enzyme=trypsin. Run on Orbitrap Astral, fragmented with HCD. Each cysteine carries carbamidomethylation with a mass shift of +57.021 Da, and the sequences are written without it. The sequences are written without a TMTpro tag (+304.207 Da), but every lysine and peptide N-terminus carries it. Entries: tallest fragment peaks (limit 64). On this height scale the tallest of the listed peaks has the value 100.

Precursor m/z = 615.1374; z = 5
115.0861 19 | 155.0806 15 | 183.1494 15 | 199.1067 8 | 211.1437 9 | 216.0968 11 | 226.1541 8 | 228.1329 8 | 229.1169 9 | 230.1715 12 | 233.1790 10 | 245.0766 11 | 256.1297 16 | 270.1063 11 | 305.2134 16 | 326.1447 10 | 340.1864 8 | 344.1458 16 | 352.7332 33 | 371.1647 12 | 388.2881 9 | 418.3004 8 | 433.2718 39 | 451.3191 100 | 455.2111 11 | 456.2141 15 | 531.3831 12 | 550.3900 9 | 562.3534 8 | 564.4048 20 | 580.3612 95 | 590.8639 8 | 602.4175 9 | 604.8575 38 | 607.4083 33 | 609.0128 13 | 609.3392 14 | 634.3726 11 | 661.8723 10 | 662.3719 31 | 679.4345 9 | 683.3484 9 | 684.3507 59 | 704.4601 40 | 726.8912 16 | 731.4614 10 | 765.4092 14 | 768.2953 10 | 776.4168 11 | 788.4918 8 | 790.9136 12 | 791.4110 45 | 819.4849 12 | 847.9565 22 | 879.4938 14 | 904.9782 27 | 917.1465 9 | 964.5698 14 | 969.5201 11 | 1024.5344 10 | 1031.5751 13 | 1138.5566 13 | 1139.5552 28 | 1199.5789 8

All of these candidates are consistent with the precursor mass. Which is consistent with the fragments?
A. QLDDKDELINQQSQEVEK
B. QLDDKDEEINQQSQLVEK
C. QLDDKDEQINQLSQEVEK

Answer: B (QLDDKDEEINQQSQLVEK). Compare the matched b and y ions: 8 for A, 11 for B and 9 for C.

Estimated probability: 0.99
Assignments: 305.2134: whole tag; 344.1458: internal-LDD; 371.1647: internal-NQQ; 433.2718: b1; 451.3191: y1; 562.3534: y2-H2O; 580.3612: y2; 604.8575: b5++; 662.3719: b6++; 679.4345: y3; 726.8912: b7++; 776.4168: b4; 791.4110: b8++; 847.9565: b9++; 904.9782: b10++
Probably mixed in: SYEPLEDPGVK, charge 3, m/z 614.67; its peaks: 550.3900: y2; 607.4083: y3; 684.3507: b3; 704.4601: y4; 819.4849: y5; 1138.5566: b7